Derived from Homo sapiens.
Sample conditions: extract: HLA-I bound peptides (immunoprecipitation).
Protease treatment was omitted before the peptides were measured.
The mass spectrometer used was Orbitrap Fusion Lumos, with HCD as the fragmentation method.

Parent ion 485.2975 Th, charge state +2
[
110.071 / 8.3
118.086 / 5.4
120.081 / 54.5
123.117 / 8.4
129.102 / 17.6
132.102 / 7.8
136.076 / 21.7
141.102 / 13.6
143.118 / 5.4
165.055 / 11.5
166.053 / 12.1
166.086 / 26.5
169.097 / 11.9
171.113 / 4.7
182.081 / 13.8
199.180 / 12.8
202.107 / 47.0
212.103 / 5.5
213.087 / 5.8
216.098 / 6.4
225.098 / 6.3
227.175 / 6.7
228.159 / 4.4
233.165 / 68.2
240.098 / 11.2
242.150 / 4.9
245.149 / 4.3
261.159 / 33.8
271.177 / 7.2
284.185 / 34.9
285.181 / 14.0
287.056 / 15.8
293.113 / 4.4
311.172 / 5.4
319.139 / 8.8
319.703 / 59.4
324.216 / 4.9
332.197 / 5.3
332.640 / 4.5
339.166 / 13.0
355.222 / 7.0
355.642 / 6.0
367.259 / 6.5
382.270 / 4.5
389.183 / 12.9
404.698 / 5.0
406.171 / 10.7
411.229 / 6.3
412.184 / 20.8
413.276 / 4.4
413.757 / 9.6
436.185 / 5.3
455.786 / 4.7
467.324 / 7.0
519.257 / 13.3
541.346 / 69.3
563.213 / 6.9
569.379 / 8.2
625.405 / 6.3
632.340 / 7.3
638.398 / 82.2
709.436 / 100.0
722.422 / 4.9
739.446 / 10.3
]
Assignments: 120.081 = imm. F; 132.102 = y1; 141.102 = internal AP-CO; 169.097 = internal AP; 233.165 = a2; 261.159 = b2; 271.177 = y5(2+); 319.703 = y6(2+); 332.197 = b3; 355.222 = y7(2+); 541.346 = y5; 638.398 = y6; 709.436 = y7
Proposed peptide: FIAPPGRVL
Confidence in the match: very strong, 98%
Theoretical neutral mass: 968.5807 Da; Error: -0.3 ppm; Protein: Histone-lysine N-methyltransferase 2C (KMT2C, Q8NEZ4); Observed mass: 968.580 Da; Order taken from the database: F1-I2, P5-V8